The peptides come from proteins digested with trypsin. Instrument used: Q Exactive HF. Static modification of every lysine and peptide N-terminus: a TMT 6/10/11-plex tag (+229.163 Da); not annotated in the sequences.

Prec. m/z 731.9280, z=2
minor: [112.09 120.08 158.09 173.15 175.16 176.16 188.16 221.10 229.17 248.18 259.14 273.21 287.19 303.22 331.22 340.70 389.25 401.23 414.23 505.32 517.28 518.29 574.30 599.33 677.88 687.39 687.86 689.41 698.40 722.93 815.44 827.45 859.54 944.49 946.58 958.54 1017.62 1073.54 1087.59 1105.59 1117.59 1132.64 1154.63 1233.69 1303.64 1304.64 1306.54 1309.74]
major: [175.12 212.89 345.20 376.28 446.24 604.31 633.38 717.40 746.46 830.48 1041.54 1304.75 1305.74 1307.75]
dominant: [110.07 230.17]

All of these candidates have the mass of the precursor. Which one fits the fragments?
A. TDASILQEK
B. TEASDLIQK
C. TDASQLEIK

Chosen: A (TDASILQEK).

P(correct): 0.99
Peak labels: 376.28 y1+; 505.32 y2+; 633.38 y3+; 746.46 y4+; 859.54 y5+; 946.58 y6+; 1017.62 y7+; 1132.64 y8+; 331.22 b1+; 446.24 b2+; 517.28 b3+; 604.31 b4+; 717.40 b5+; 830.48 b6+; 958.54 b7+; 1087.59 b8+; 303.22 a1+; 689.41 a5+; 722.93 precursor-H2O++; 230.17 intact tag
Another precursor seems to contribute: DQTLQEELTR, 2+, precursor 731.39. Ions: 175.12 y1+; 389.25 y3+; 518.29 y4+; 574.30 b3+; 687.39 b4+; 815.44 b5+; 944.49 b6+; 1073.54 b7+; 1117.59 y9+